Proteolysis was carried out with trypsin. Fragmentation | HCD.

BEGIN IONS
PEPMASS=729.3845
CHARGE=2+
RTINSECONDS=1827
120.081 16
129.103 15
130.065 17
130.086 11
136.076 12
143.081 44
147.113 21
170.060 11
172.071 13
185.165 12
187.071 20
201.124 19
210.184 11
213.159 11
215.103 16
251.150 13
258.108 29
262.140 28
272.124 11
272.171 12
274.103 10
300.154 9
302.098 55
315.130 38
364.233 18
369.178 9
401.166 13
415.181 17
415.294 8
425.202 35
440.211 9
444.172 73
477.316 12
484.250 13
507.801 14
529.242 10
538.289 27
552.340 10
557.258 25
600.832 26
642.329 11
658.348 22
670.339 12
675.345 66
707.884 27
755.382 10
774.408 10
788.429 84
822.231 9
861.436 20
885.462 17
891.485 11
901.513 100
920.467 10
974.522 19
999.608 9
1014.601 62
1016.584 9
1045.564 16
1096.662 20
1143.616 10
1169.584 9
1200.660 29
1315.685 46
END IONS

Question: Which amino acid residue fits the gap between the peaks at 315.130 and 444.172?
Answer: The gap equals 129.042 and corresponds to glutamate (E), which has a residue mass of 129.043.

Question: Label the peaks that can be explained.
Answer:
147.113: y1 +K
262.140: y2 +D
425.202: y3 +Y
538.289: y4 +L
675.345: y5 +H
788.429: y6 +L
901.513: y7 +I
1014.601: y8 +I
507.801: y8++
1200.660: y10 +GE
600.832: y10++
1315.685: y11 +D
658.348: y11++
143.081: b1 +[+43.0058]-V
258.108: b2 +D
315.130: b3 +G
444.172: b4 +E
557.258: b5 +I
670.339: b6 +I
129.103: y1-H2O
130.086: y1-NH3
187.071: internal-GE
251.150: internal-LH
300.154: internal-GEI
302.098: internal-DGE
364.233: internal-ILH
415.181: internal-DGEI
477.316: internal-IILH
529.242: internal-HLYD
136.076: Y immonium

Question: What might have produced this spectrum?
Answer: [+43.0058]-VDGEIILHLYDK
Certainty: 99%